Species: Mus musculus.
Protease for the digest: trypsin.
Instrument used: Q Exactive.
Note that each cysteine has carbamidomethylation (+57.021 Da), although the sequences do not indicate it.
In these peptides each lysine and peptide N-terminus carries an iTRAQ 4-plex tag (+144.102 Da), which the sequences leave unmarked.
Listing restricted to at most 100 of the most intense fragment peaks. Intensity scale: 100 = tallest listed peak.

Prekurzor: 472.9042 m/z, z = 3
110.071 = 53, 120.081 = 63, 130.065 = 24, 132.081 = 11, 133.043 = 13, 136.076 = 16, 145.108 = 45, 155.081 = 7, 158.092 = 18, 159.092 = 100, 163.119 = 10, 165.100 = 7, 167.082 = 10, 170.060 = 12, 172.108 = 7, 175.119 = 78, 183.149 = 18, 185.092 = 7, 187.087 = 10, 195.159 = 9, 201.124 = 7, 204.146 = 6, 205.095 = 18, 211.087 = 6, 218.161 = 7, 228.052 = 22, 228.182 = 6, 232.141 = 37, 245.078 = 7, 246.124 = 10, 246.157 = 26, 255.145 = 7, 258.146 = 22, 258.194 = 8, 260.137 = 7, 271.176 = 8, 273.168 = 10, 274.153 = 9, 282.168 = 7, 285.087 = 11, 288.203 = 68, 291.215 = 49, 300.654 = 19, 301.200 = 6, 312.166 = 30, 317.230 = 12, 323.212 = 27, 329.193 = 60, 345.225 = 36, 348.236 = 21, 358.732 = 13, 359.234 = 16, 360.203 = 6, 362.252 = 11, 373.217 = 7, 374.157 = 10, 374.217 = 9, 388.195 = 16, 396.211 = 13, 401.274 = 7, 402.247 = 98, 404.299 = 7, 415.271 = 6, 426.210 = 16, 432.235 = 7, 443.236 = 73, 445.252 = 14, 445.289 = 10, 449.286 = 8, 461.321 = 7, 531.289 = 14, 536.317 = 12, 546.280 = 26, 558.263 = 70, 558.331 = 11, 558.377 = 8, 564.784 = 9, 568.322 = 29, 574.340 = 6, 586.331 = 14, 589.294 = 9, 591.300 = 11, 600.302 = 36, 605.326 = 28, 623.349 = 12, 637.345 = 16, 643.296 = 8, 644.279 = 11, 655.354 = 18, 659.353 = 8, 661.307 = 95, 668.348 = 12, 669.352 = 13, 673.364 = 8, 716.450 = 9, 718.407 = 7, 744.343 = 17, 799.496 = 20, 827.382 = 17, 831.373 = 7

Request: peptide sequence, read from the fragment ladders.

From precursor m/z 472.9042 and charge 3+, the neutral mass comes to 1415.691 Da.

The y ladder begins at 19.018 (water plus a proton) and is read from the C-terminus:
y1 175.119: +156.101 = R
y3 329.193: +154.074 = possibly G + P
y4 443.236: +114.043 = N
y5 558.263: +115.027 = D
y6 744.343: +186.080 = W
y7 831.373: +87.030 = S
From: last y ion; to: whole peptide (MH+); difference: 585.33 = an unread stretch

The b ladder begins at 1.007 (a proton) and is read from the N-terminus:
b1 232.141: +231.134 = S with the terminal +144.10
b2 345.225: +113.084 = L/I
b3 402.247: +57.022 = G
b5 586.331: +184.084 = possibly P + S
b6 673.364: +87.033 = S

The steps fix SLG[184.084]SWDN[154.074]R, where a mass stands for residues that they leave open. I and L are not distinguished.

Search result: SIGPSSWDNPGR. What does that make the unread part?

Gap 184.084 -> PS (184.085)
Gap 154.074 -> PG (154.074)
Whole peptide: calculated 1415.692 Da, measured 1415.691.

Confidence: very high
Peak identities:
m/z 175.12: y1 +R
m/z 329.19: y3 +PG
m/z 165.10: y3++
m/z 443.24: y4 +N
m/z 558.26: y5 +D
m/z 744.34: y6 +W
m/z 831.37: y7 +S
m/z 232.14: b1 +S
m/z 345.23: b2 +I
m/z 402.25: b3 +G
m/z 586.33: b5 +PS
m/z 673.36: b6 +S
m/z 158.09: y1-NH3
m/z 312.17: y3-NH3
m/z 426.21: y4-NH3
m/z 568.32: b5-H2O
m/z 655.35: b6-H2O
m/z 204.15: a1
m/z 317.23: a2
m/z 159.09: Imm-W
m/z 145.11: intact tag